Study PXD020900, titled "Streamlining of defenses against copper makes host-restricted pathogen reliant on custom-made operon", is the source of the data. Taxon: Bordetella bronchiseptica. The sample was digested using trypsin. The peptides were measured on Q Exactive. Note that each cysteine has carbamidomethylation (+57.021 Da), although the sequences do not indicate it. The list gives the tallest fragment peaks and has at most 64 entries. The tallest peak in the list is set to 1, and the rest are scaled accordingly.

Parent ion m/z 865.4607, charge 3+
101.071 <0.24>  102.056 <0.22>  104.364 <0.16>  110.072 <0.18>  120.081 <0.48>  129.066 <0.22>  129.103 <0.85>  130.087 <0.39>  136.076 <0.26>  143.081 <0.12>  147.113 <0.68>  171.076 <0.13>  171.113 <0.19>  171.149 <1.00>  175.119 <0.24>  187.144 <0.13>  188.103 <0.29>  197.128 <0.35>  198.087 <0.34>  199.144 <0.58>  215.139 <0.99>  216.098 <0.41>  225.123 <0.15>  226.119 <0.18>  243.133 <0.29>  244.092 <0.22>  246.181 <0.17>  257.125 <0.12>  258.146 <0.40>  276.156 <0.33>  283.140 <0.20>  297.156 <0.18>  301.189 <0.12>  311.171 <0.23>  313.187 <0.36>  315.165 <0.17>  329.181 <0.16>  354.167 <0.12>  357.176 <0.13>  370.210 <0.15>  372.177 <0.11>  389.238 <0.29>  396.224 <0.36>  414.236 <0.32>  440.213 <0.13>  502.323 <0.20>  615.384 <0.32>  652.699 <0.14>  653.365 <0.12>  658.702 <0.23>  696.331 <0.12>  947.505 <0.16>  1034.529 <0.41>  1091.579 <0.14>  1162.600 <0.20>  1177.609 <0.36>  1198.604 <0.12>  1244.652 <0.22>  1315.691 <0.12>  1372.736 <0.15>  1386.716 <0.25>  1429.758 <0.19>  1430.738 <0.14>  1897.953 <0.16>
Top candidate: VVNTLGDAID[-18.0106]GKGPINTTQTDIIEK
Estimated probability: 0.45
Competing matches: VVNTLGD[-18.0106]AIDGKGPINTTQTDIIEK - 0.45
Positional isomers that this scan does not fully resolve.
Protein match: ATP synthase subunit alpha (atpA, Q7WEM7); Precursor neutral mass: 2593.360 Da
Annotated peaks under the best match: [(147.113, "y1"), (276.156, "y2"), (389.238, "y3"), (502.323, "y4"), (947.505, "y8"), (1162.600, "y10"), (1372.736, "y12"), (1429.758, "y13"), (1034.529, "y20²⁺"), (1198.604, "y23²⁺"), (199.144, "b2"), (313.187, "b3"), (414.236, "b4"), (129.103, "y1-H2O"), (130.087, "y1-NH3"), (258.146, "y2-H2O"), (396.224, "b4-H2O"), (171.149, "a2"), (244.092, "internal GDA"), (283.140, "internal D[-18.0106]GK"), (297.156, "internal VNT-H2O"), (311.171, "internal NTL-H2O"), (315.165, "internal VNT"), (329.181, "internal NTL"), (357.176, "internal LGDA"), (101.071, "immonium Q"), (102.056, "immonium E")]